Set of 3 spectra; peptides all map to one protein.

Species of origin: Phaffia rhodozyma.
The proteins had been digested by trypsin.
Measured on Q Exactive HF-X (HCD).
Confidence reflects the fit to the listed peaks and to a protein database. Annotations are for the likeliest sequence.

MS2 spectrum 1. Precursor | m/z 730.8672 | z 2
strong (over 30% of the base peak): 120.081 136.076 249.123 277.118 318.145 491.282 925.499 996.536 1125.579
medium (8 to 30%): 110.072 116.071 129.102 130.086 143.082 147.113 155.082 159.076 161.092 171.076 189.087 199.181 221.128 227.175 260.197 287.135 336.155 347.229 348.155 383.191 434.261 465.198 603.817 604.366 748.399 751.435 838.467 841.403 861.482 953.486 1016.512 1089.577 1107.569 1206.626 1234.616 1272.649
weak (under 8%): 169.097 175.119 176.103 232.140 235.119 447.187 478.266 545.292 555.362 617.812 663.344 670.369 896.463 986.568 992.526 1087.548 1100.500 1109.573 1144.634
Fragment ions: 120.081 is imm F, 129.102 is y1-H2O, 130.086 is y1-NH3, 147.113 is y1, 161.092 is a2, 171.076 is b2-H2O, 189.087 is b2, 221.128 is internal-TF-CO, 249.123 is internal-TF, 260.197 is y2, 277.118 is internal-FE, 318.145 is b3-H2O, 336.155 is b3, 347.229 is y3, 348.155 is internal-FEA, 434.261 is y4, 447.187 is b4-H2O, 465.198 is b4, 491.282 is y5, 604.366 is y6, 751.435 is y7, 838.467 is y8, 925.499 is y9, 996.536 is y10, 1107.569 is y11-H2O, 1125.579 is y11, 1272.649 is y12
Best hit: STFEASSFIGSSLK
Match confidence: 99%
Apparently also in the isolation window: TGQIIETHSISPGLDYPGVGPEHSWLK, 4+, precursor 730.37. Ions: 159.076 is b2, 287.135 is b3, 670.369 is y5, 896.463 is y7, 953.486 is y8, 1109.573 is y10, 1206.626 is y11

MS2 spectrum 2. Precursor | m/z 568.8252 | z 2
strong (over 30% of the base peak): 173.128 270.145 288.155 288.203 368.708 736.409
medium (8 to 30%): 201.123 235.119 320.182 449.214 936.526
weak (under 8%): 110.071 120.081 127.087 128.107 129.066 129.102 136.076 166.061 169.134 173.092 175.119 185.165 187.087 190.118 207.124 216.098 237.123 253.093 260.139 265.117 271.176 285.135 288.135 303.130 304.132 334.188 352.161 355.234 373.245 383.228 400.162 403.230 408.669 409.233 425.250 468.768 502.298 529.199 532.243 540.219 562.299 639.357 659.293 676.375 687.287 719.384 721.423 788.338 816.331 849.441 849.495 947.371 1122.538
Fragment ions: 110.071 is imm H, 173.128 is a2, 175.119 is y1, 201.123 is b2, 207.124 is internal-PH-CO, 235.119 is internal-PH, 270.145 is b3-H2O, 271.176 is y2-NH3, 288.155 is b3, 288.203 is y2, 320.182 is y5 2+, 334.188 is internal-PHV, 352.161 is internal-HVD, 368.708 is y6 2+, 383.228 is b4-H2O, 403.230 is y3, 425.250 is y7 2+, 449.214 is internal-PHVD, 468.768 is y8 2+, 502.298 is y4, 562.299 is internal-PHVDL, 639.357 is y5, 719.384 is y6-NH3, 736.409 is y6, 849.441 is b8, 849.495 is y7, 936.526 is y8
Best hit: SISIPHVDLR
Match confidence: 99%

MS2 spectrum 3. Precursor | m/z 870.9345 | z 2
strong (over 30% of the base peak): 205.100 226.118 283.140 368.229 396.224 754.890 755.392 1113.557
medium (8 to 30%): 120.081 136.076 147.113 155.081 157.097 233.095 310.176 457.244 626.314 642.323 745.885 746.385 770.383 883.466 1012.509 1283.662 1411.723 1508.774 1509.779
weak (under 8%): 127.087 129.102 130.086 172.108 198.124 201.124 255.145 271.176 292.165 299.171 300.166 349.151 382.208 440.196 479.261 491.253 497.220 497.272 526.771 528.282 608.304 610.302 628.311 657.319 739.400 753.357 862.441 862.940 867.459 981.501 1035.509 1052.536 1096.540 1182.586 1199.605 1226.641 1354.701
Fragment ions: 120.081 is imm F, 127.087 is internal-PG-CO, 129.102 is y1-H2O, 130.086 is y1-NH3, 136.076 is imm Y, 147.113 is y1, 155.081 is internal-PG, 205.100 is a2, 226.118 is internal-PGA, 233.095 is b2, 283.140 is internal-PGAG, 292.165 is y2-H2O, 299.171 is internal-GAGI, 310.176 is y2, 396.224 is internal-PGAGI, 440.196 is b5-H2O, 457.244 is y3, 497.220 is b6-H2O, 497.272 is internal-PGAGIT, 528.282 is y4, 610.302 is b7-H2O, 628.311 is b7, 642.323 is y5, 745.885 is y14-H2O 2+, 746.385 is y14-H2O 2+ M+1, 753.357 is y6-NH3, 754.890 is y14 2+, 755.392 is y14 2+ M+1, 770.383 is y6, 883.466 is y7, 1012.509 is y8, 1096.540 is y9-NH3, 1113.557 is y9, 1226.641 is y10, 1283.662 is y11, 1354.701 is y12, 1411.723 is y13, 1508.774 is y14, 1509.779 is y14 M+1
Best hit: TMPGAGITEIQNAFYK
Match confidence: 99%

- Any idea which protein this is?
  phosphoglucomutase (alpha-D-glucose-1,6-bisphosphate-dependent) (A0A0F7SJW7).

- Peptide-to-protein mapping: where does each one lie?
  SISIPHVDLR (160-169), TMPGAGITEIQNAFYK (406-421), STFEASSFIGSSLK (450-463).

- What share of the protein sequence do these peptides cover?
  That is 40 of 567 residues, so 7%.